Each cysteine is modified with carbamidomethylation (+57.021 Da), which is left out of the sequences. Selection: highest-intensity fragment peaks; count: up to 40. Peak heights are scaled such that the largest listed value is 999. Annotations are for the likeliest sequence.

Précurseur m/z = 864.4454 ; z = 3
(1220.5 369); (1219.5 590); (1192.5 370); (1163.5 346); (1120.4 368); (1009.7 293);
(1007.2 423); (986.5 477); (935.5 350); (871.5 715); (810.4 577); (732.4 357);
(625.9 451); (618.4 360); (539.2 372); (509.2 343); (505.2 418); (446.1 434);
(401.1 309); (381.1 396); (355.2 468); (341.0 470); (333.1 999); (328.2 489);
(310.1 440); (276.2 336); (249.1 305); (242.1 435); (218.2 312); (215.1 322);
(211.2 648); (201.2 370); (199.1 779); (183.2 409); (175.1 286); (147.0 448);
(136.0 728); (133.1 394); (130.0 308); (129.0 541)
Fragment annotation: y(1) at 175.1, y(2) at 276.2, y(4) at 505.2, y(5) at 618.4, y(8) at 935.5, y(10) at 1163.5, b(3) at 333.1, b(4) at 446.1
Rank 1: DGCLLFGQVPLVEIDGM(+15.99)LLTQTR (prob. 90%)
PTMs: oxidation on M17
Molecular formula: C113H187N29O36S2
Monoisotopic mass: 2590.3135 Da
Error: +0.3 ppm
Bond coverage: 8 of 22
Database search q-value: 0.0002
Precursor neutral mass: 2590.314 Da
Order not shown by the fragments: D1-C3, L5-E13, I14-D15, G16-L18, T20-Q21

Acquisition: Organism: Rattus norvegicus. The sample: material: cortical neuron lysate; time: 7 days in vitro; extract: GST-14-3-3 epsilon pull-down. Proteins were subjected to digestion with trypsin. Acquisition was done on Orbitrap Fusion. Fragments were measured at unit resolution, so match them within 0.5 m/z.